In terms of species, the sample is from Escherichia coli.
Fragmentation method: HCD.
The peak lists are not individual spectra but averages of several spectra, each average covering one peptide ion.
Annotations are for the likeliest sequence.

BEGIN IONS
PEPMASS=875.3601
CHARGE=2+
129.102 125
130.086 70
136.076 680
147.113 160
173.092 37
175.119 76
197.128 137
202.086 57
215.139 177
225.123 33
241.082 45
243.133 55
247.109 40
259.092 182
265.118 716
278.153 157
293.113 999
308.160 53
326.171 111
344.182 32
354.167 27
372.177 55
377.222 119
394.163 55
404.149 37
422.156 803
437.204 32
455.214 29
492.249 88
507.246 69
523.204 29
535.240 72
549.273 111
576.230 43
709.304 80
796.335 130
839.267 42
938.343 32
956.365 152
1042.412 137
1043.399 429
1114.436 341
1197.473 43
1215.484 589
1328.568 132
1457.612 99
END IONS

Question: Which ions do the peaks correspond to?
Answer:
b2 293.11
b3 422.16
a2 265.12
imm. Y 136.08
y11 1215.48
y9 1043.40
y10 1114.44
EE internal 259.09
IT internal 215.14
y1 147.11
y2 278.15
y8 956.37
IT-H2O internal 197.13
y12 1328.57
y7 796.34
y1-H2O 129.10
y3 377.22
y5 549.27
EIT-H2O internal 326.17
y13 1457.61
y4 492.25
y6 709.30
b4 535.24
y1-NH3 130.09
a4 507.25
EEI internal 372.18
a3 394.16
EI internal 243.13
EE-H2O internal 241.08
y11-H2O 1197.47
TA internal 173.09
b3-H2O 404.15
EI-H2O internal 225.12
EIT internal 344.18
EEI-H2O internal 354.17

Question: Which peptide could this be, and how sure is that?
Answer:
1. YEEITASC[Carbamidomethyl]SC[Carbamidomethyl]GN[Deamidated]VMK (99%)

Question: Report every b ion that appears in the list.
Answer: b2, b3 and b4.